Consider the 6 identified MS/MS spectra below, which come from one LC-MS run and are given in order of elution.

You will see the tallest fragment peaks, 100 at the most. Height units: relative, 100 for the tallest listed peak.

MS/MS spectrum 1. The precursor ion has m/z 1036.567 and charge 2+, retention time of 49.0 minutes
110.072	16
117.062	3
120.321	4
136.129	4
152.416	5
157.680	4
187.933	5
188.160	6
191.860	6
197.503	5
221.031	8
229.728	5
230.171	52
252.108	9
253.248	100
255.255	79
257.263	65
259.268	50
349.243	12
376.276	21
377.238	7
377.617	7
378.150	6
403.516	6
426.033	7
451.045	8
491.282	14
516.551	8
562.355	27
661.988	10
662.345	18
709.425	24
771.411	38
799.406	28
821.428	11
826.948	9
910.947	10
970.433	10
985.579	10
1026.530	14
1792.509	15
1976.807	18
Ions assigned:
y1 +K(+229.16): 376.276
y2 +W: 562.355
y3 +F: 709.425
b1 +(+229.16)-F: 377.238
b2 +N: 491.282
b5 +GGG: 662.345
b6 +H: 799.406
b8 +IN: 1026.530
a1: 349.243
a6: 771.411
int GGH: 252.108
imm H: 110.072
intact tag: 230.171
Plausible peptides:
- (+229.16)-FNGGGHINHSIFWK(+229.16): high
Measured neutral mass: 2071.119 Da

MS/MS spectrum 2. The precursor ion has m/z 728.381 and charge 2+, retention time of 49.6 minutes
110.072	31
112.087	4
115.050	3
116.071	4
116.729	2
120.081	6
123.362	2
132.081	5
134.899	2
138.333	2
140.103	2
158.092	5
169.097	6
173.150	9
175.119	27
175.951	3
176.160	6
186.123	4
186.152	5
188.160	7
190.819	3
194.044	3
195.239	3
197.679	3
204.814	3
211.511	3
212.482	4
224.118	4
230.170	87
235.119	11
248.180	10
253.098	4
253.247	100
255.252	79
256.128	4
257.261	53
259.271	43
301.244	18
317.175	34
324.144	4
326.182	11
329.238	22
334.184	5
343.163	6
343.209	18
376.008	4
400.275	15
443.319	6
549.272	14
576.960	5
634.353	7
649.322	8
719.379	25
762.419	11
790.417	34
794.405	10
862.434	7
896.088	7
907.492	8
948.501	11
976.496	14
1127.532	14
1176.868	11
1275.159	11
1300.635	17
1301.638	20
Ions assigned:
y1 +R: 175.119
y3 +PA: 343.209
y7: 794.405
y8 +I: 907.492
y10 +AC[+45.9877]: 1127.532
b1 +[+229.1629]-V: 329.238
b2 +A: 400.275
b3 +C[+45.9877]: 549.272
b5 +IG: 719.379
b6 +A: 790.417
b7 +W: 976.496
y1-NH3: 158.092
y3-NH3: 326.182
y5-NH3: 649.322
a1: 301.244
a6: 762.419
a7: 948.501
imm H: 110.072
imm R-NH3: 112.087
intact tag: 230.170
Plausible peptides:
- [+229.1629]-VAC[+45.9877]IGAWHPAR: fairly high
Measured neutral mass: 1454.747 Da

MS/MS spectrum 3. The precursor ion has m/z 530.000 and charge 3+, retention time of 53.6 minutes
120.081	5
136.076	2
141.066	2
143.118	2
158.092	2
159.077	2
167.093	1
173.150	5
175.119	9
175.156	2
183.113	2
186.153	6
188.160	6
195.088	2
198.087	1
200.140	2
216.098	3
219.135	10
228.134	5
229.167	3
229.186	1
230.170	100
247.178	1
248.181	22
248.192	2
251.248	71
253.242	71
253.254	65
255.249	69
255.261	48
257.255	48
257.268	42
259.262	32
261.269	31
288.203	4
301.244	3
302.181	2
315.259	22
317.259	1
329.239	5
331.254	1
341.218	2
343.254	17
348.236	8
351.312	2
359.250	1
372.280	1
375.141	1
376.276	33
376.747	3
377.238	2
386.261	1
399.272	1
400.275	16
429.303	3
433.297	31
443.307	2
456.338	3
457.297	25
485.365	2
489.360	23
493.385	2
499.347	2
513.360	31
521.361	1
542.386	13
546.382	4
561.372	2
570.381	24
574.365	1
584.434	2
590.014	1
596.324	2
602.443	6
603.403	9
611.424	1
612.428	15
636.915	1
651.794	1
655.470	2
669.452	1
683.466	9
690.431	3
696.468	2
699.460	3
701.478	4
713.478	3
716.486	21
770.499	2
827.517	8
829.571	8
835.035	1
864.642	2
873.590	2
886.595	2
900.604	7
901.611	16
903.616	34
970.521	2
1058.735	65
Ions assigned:
y1 +K(+229.16): 376.276
y2 +G: 433.297
y3 +I: 546.382
y4 +G: 603.403
y5 +S: 690.431
b1 +(+229.16)-V: 329.239
b2 +A: 400.275
b3 +I: 513.360
b4 +V: 612.428
b5 +T: 713.478
b6 +G: 770.499
b7 +G: 827.517
y1-NH3: 359.250
a1: 301.244
a2: 372.280
a3: 485.365
a4: 584.434
intact tag: 230.170
Plausible peptides:
- (+229.16)-VAIVTGGASGIGK(+229.16): fairly high
Measured neutral mass: 1586.978 Da

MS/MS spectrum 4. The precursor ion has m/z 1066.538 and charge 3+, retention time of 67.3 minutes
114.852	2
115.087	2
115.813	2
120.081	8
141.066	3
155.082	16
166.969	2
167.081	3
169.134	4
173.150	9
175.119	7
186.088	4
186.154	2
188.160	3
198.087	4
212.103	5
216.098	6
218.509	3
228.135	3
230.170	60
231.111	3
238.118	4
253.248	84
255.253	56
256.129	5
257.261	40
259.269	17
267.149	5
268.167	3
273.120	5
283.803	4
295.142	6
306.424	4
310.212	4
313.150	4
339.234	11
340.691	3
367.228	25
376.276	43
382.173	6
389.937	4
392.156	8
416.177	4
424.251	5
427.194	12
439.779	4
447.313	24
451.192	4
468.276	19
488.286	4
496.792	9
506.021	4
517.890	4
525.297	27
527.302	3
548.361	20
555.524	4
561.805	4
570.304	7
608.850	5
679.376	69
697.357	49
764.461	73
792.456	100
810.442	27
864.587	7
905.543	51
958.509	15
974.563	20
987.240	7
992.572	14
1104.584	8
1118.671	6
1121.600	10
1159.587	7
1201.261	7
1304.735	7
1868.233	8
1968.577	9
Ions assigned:
y1 +K[+229.1629]: 376.276
y2 +A: 447.313
y3 +T: 548.361
y4 +C[+45.9877]: 697.357
y5 +I: 810.442
y7 +FF: 1104.584
b1 +[+229.1629]-H: 367.228
b2 +T: 468.276
b3 +G: 525.297
b5 +PG: 679.376
b6 +I: 792.456
b7 +L: 905.543
b8 +S: 992.572
b8^2+: 496.792
b9^2+ +M[+15.9949]: 570.304
b8-H2O: 974.563
b9-H2O: 1121.600
a1: 339.234
a6: 764.461
int GP: 155.082
int AN: 186.088
int TN-H2O: 198.087
int GPG: 212.103
int TN: 216.098
int TGP-H2O: 238.118
int TGP: 256.129
int FF-CO: 267.149
int PGI: 268.167
int GTN: 273.120
int FF: 295.142
int TGPG: 313.150
int PGTNG: 427.194
imm F: 120.081
intact tag: 230.170
Plausible peptides:
- [+229.1629]-HTGPGILSM[+15.9949]ANAGPGTNGSQFFIC[+45.9877]TAK[+229.1629]: fairly high
Species: Pisum sativum | Measured neutral mass: 3196.592 Da

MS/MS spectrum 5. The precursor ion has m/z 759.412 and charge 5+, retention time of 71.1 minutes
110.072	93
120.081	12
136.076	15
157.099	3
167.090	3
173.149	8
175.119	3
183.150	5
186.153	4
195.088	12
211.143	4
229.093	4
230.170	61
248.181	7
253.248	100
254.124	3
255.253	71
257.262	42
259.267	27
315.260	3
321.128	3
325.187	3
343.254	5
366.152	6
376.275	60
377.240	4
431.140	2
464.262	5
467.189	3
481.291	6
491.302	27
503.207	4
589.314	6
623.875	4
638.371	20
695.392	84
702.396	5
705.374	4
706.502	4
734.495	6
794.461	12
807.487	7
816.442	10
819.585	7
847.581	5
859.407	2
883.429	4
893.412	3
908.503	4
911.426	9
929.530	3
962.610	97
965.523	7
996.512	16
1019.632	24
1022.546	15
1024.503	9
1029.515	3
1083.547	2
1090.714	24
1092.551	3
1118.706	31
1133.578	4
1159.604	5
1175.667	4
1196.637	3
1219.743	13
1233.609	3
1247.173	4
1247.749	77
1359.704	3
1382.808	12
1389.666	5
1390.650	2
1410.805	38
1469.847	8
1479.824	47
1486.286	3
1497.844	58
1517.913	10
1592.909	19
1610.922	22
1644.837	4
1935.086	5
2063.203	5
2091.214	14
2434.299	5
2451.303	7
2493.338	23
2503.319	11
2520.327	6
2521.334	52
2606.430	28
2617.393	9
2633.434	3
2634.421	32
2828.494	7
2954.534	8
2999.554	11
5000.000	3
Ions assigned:
y1 +K[+229.1629]: 376.275
y2 +D: 491.302
y3 +F: 638.371
y4 +G: 695.392
y5 +V: 794.461
y6 +N: 908.503
y7 +G: 965.523
y8 +G: 1022.546
y9 +H: 1159.604
b1 +[+229.1629]-F: 377.240
b2 +K[+229.1629]: 734.495
b3 +L: 847.581
b4 +D: 962.610
b5 +G: 1019.632
b6 +V: 1118.706
b7 +E: 1247.749
b8 +Y: 1410.805
b9 +S: 1497.844
b10 +L: 1610.922
b13 +PLN: 1935.086
b14 +R: 2091.214
b17 +PPC[+45.9877]: 2434.299
b18 +S: 2521.334
b19 +L: 2634.421
b21 +HG: 2828.494
b23 +GN: 2999.554
y18-NH3^2+: 1083.547
b9-H2O: 1479.824
b10-H2O: 1592.909
b18-H2O: 2503.319
b19-NH3: 2617.393
a2: 706.502
a3: 819.585
a7: 1219.743
a8: 1382.808
a9: 1469.847
a14: 2063.203
a18: 2493.338
a19: 2606.430
int LP-CO: 183.150
int HG: 195.088
int LP: 211.143
int GGN: 229.093
int PLN: 325.187
int HGGN: 366.152
int PPC[+45.9877]S: 431.140
int PLNR: 481.291
imm H: 110.072
imm F: 120.081
imm Y: 136.076
intact tag: 230.170
Plausible peptides:
- [+229.1629]-FK[+229.1629]LDGVEYSLPLNRPPC[+45.9877]SLHGGNVGFDK[+229.1629]: fairly high
Species: Pisum sativum | Measured neutral mass: 3792.024 Da

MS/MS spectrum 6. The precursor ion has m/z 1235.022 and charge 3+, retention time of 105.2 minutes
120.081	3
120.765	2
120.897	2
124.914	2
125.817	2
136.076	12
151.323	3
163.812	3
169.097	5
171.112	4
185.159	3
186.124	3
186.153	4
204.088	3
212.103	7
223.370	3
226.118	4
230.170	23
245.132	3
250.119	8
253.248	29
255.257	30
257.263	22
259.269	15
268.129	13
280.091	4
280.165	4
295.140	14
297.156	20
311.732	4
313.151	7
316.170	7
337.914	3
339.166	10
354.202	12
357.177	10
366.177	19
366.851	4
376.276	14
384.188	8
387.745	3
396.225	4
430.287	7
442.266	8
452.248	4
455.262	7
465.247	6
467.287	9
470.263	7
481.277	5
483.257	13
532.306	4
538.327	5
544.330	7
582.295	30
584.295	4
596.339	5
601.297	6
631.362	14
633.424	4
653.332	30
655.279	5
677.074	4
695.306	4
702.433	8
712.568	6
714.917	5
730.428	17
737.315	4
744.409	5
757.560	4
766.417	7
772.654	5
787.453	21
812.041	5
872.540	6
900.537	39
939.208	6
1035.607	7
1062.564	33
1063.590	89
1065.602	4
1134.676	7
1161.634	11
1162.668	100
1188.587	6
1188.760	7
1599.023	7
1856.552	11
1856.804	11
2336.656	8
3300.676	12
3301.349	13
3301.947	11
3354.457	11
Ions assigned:
y1 +K[+229.1629]: 376.276
y3 +GC[+45.9877]: 582.295
y4 +A: 653.332
y5 +I: 766.417
y7^2+ +AQ: 483.257
y8 +P: 1062.564
y9 +V: 1161.634
b2 +[+229.1629]-SI: 430.287
b3 +N: 544.330
b4 +S: 631.362
b5 +V: 730.428
b6 +G: 787.453
b7 +L: 900.537
b8 +Y: 1063.590
b9 +V: 1162.668
a5: 702.433
a7: 872.540
a8: 1035.607
a9: 1134.676
int PA: 169.097
int GL: 171.112
int PGG: 212.103
int LM: 245.132
int PAQ: 297.156
int PGGT: 313.151
int ALM: 316.170
int PSTA: 357.177
int PGGTA: 384.188
int VPAQ: 396.225
int PSTAL: 470.263
int PAQIA: 481.277
imm Y: 136.076
intact tag: 230.170
Plausible peptides:
- [+229.1629]-SINSVGLYVPGGTAVLPSTALMLAVPAQIAGC[+45.9877]K[+229.1629]: fairly high
Species: Pisum sativum | Measured neutral mass: 3702.044 Da

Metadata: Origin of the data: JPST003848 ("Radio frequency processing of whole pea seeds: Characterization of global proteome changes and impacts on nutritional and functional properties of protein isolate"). The material is from Lathyrus oleraceus subsp. oleraceus. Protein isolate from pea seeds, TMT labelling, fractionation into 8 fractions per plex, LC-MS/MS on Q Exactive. Experimental condition: material: seed protein isolate. Protein digestion was performed with trypsin. Analysis was carried out on Q Exactive.